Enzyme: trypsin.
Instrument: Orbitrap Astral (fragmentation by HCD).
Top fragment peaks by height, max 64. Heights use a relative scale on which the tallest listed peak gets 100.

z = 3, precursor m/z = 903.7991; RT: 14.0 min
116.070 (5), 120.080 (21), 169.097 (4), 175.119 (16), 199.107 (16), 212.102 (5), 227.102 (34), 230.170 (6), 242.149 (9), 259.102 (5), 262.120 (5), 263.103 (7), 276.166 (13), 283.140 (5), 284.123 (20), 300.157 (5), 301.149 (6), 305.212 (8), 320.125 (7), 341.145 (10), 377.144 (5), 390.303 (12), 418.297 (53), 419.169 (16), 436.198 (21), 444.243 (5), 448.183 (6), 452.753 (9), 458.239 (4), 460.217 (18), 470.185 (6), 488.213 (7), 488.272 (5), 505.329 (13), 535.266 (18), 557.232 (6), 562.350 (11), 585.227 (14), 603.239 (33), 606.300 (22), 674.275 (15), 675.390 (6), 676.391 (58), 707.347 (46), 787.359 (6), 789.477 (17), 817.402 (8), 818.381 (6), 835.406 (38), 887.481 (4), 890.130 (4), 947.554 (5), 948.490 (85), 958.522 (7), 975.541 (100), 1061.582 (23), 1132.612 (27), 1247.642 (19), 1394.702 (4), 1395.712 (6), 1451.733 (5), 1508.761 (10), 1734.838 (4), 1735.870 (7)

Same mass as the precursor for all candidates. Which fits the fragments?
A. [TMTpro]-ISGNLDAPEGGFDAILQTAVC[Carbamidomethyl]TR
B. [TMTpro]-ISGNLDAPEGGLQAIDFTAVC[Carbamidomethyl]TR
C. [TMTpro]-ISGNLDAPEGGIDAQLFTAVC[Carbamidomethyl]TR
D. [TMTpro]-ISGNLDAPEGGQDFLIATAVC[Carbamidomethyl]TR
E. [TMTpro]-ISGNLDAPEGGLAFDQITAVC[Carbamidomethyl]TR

It is A, [TMTpro]-ISGNLDAPEGGFDAILQTAVC[Carbamidomethyl]TR.

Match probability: 0.99
Labelled peaks:
- F immonium, 120.080
- int. AP, 169.097
- y1, 175.119
- int. PE-CO, 199.107
- int. PE, 227.102
- int. LQ, 242.149
- int. SGN, 259.102
- int. GGF, 262.120
- int. FD, 263.103
- y2, 276.166
- int. QTA-H2O, 283.140
- int. DAP, 284.123
- int. LDA, 300.157
- int. QTA, 301.149
- intact tag, 305.212
- int. GFD, 320.125
- int. PEGG, 341.145
- int. GGFD, 377.144
- a1, 390.303
- b1, 418.297
- y3-NH3, 419.169
- y3, 436.198
- int. PEGGF, 488.213
- b2, 505.329
- y4, 535.266
- b3, 562.350
- int. PEGGFD, 603.239
- y5, 606.300
- b4, 676.391
- y6, 707.347
- b5, 789.477
- y7-H2O, 817.402
- y7-NH3, 818.381
- y7, 835.406
- b6-NH3, 887.481
- y8, 948.490
- b7-NH3, 958.522
- b7, 975.541
- y9, 1061.582
- y10, 1132.612
- y11, 1247.642
- y12, 1394.702
- y12 iso1, 1395.712
- y13, 1451.733
- y14, 1508.761
- y16, 1734.838